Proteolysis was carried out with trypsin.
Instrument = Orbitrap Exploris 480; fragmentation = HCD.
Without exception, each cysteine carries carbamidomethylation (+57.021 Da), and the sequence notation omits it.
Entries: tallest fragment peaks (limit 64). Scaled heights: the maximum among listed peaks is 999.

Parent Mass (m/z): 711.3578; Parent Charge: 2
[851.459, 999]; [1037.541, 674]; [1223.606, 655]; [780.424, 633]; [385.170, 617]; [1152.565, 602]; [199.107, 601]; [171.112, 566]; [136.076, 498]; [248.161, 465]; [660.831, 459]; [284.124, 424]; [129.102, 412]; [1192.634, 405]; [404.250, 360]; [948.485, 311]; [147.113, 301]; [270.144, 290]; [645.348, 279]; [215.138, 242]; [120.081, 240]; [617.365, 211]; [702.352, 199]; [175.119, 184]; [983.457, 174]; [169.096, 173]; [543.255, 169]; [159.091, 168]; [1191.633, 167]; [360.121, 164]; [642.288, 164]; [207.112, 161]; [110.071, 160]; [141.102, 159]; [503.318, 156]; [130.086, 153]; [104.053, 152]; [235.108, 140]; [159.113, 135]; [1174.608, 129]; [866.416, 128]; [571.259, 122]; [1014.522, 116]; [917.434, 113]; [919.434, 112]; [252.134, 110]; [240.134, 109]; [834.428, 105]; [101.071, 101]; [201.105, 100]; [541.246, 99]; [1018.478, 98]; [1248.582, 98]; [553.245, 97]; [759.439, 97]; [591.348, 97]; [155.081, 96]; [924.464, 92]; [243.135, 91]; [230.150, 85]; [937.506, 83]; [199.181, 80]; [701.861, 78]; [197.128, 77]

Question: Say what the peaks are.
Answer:
* 129.102 = y1-H2O
* 130.086 = y1-NH3
* 136.076 = Y immonium
* 141.102 = int. PA-CO
* 147.113 = y1
* 159.091 = W immonium
* 169.096 = int. PA
* 171.112 = a2
* 199.107 = b2
* 207.112 = int. AY-CO
* 230.150 = y2-H2O
* 235.108 = int. AY
* 248.161 = y2
* 252.134 = b3-H2O
* 270.144 = b3
* 284.124 = int. PAD
* 385.170 = b4
* 404.250 = y4
* 503.318 = y5
* 553.245 = b5-H2O
* 617.365 = y6
* 642.288 = b6
* 660.831 = y12++
* 702.352 = p-H2O++
* 780.424 = y7
* 834.428 = y8-NH3
* 851.459 = y8
* 1037.541 = y9
* 1152.565 = y10
* 1223.606 = y11

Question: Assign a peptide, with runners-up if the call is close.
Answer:
  TPADWAYNVGVTK - 0.99